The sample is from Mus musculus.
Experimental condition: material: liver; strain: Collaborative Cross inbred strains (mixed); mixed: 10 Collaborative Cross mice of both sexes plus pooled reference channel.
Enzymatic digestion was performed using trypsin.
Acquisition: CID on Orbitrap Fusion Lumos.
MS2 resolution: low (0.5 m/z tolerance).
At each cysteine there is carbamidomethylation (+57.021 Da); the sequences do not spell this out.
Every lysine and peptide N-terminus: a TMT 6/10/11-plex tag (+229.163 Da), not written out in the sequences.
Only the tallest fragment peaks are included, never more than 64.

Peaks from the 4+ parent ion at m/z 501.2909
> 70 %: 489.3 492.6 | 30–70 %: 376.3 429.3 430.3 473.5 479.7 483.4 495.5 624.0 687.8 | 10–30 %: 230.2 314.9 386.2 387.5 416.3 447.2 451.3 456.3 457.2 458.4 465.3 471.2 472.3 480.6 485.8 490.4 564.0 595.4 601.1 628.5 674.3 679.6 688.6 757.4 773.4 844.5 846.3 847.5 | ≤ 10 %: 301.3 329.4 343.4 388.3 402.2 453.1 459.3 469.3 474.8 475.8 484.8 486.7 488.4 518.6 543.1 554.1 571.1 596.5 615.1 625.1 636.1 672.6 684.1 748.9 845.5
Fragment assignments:
376.3,y1
489.3,y2
595.4,y7^2
624.0,y8^2
687.8,y9^2
301.3,b1
429.3,b2
628.5,b4
554.1,b8^2
684.1,b10^2
757.4,b11^2
472.3,a3 or y2-NH3
490.4,y2 isotope
First choice: AQAQQGHRPYFLK
Certainty: 99%
Formula: C86[13C]8H146N24[15N]2O22; Calculated mass: 2001.1314 Da; Precursor error: +1.5 ppm; Cleavages seen: 9 of 12; From protein: Ribosomal RNA processing protein 36 homolog (Rrp36, Q3UFY0); Location: 186-198; Measured neutral mass: 2001.134 Da